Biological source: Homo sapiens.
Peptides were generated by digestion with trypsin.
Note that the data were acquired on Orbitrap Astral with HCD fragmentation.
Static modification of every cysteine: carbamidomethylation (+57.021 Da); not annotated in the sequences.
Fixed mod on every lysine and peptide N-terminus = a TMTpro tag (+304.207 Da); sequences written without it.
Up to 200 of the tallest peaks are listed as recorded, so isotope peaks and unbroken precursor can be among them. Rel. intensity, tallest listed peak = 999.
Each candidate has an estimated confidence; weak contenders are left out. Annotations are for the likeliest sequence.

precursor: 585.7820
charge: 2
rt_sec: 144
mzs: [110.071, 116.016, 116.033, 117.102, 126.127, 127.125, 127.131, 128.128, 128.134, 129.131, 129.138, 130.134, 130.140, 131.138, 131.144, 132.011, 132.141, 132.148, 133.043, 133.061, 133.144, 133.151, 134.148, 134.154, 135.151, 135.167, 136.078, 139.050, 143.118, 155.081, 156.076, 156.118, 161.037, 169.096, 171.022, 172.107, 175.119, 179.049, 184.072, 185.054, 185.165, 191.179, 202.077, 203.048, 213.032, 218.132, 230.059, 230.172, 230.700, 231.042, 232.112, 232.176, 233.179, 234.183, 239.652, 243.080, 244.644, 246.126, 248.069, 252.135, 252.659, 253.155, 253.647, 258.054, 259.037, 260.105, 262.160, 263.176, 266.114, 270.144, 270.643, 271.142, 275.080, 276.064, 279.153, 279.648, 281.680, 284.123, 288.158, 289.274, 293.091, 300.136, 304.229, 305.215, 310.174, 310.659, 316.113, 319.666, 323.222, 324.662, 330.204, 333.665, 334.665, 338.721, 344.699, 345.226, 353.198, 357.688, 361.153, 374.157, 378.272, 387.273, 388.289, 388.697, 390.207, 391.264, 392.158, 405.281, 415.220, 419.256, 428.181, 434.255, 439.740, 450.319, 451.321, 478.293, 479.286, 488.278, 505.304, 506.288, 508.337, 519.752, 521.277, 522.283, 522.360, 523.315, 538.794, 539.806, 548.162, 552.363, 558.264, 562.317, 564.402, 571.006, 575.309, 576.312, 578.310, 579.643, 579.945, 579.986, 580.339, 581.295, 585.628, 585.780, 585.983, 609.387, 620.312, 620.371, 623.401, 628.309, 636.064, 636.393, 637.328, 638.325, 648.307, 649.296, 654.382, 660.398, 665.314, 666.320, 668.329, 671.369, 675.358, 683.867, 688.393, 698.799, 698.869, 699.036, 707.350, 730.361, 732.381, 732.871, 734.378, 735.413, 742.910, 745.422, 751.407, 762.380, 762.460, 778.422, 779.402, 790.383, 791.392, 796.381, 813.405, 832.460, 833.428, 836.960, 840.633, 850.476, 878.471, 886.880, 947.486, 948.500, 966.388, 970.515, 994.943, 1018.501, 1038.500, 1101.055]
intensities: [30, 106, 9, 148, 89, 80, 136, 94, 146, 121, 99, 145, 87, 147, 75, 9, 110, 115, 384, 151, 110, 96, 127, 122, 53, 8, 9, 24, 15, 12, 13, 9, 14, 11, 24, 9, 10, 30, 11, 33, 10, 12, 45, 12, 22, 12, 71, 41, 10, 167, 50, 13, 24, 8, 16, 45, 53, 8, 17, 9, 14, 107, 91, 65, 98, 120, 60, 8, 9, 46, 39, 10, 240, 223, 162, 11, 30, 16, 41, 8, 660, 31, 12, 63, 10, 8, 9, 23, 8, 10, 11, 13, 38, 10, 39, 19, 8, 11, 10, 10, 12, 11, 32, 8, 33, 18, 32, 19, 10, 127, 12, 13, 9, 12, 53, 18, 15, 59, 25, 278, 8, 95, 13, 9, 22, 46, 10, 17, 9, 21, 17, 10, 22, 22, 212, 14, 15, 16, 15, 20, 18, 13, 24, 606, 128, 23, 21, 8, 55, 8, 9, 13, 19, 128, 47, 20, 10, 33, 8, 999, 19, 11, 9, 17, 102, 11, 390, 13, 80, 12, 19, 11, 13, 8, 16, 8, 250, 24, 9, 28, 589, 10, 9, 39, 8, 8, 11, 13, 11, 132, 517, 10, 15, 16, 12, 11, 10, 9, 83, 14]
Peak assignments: [(293.091, "y2"), (392.158, "y3"), (419.256, "b1"), (506.288, "b2"), (666.320, "b3"), (779.402, "b4"), (878.471, "b5"), (1038.500, "b6"), (116.033, "y1-NH3"), (275.080, "y2-H2O"), (276.064, "y2-NH3"), (488.278, "b2-H2O"), (648.307, "b3-H2O"), (649.296, "b3-NH3"), (762.380, "b4-NH3"), (391.264, "a1"), (478.293, "a2"), (638.325, "a3"), (751.407, "a4"), (850.476, "a5"), (585.780, "prec++"), (230.059, "int. SC-H2O"), (232.112, "int. VC-CO"), (248.069, "int. SC"), (260.105, "int. VC"), (361.153, "int. SCI"), (133.043, "imm. C(cam)"), (305.215, "cleaved tag"), (126.127, "reporter"), (127.125, "reporter"), (127.131, "reporter"), (128.128, "reporter"), (128.134, "reporter"), (129.131, "reporter"), (129.138, "reporter"), (130.134, "reporter"), (130.140, "reporter"), (131.138, "reporter"), (131.144, "reporter"), (132.141, "reporter"), (132.148, "reporter"), (133.144, "reporter"), (133.151, "reporter"), (134.148, "reporter"), (134.154, "reporter"), (135.151, "reporter")]
Assignment: NSCIVCN [99%]
PTMs: only the fixed ones
Molecular formula: C40[13C]7H80N12[15N]2O16S2
Calculated mass: 1169.5494 Da
Precursor mass error: +0.1 ppm
Intensity explained: 63%
Backbone bonds with an ion: 6 of 6
Peptide ends: one end was not made by the enzyme
Residues the ladder does not order: none